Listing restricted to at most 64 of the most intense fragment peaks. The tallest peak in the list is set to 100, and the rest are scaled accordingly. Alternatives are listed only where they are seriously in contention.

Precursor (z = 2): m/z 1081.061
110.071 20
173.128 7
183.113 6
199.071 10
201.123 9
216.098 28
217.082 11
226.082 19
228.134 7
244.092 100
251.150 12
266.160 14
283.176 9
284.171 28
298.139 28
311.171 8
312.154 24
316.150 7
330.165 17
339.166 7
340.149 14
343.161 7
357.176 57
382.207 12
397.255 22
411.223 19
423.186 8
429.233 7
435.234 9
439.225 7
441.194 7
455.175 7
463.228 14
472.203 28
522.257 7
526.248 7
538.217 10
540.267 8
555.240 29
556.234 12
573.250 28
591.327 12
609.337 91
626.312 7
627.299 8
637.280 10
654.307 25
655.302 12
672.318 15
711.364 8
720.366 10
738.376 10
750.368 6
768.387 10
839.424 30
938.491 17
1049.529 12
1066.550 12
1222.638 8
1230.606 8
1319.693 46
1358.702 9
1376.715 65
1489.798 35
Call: NELDTVLGPGVQVTEPDLHK
How sure: 50%
Could also be: NEIDTVLGPGVQVTEPDLHK (confidence 50%)
I/L variants: identical fragment masses.
Peaks accounted for under the best match:
* 244.092 = b2
* 609.337 = y5
* 1376.715 = y13
* 357.176 = b3
* 1319.693 = y12
* 1489.798 = y14
* 839.424 = y7
* 555.240 = b5-18
* 284.171 = y2
* 573.250 = b5
* 472.203 = b4
* 216.098 = a2
* 298.139 = internal DTV-18
* 654.307 = b6-18
* 312.154 = internal LDT-18
* 397.255 = y3
* 110.071 = imm(H)
* 226.082 = b2-18
* 938.491 = y8
* 330.165 = internal LDT
* 672.318 = b6
* 266.160 = y2-18
* 463.228 = internal PDLH
* 340.149 = b3-17
* 1066.550 = y9
* 382.207 = internal PGVQ
* 1049.529 = y9-17
* 591.327 = y5-18
* 251.150 = internal LH
* 217.082 = internal DT
* 199.071 = internal DT-18
* 738.376 = y6
* 720.366 = y6-18
* 1358.702 = y13-18
* 201.123 = internal TV
* 311.171 = internal GPGV
* 1222.638 = y11
* 228.134 = internal VQ
* 173.128 = internal TV-28
* 455.175 = b4-17
* 429.233 = internal LDTV
* 316.150 = internal DTV
* 339.166 = b3-18
* 183.113 = internal TV-18

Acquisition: The peptides come from proteins digested with trypsin. The experiment used Q Exactive as its mass spectrometer.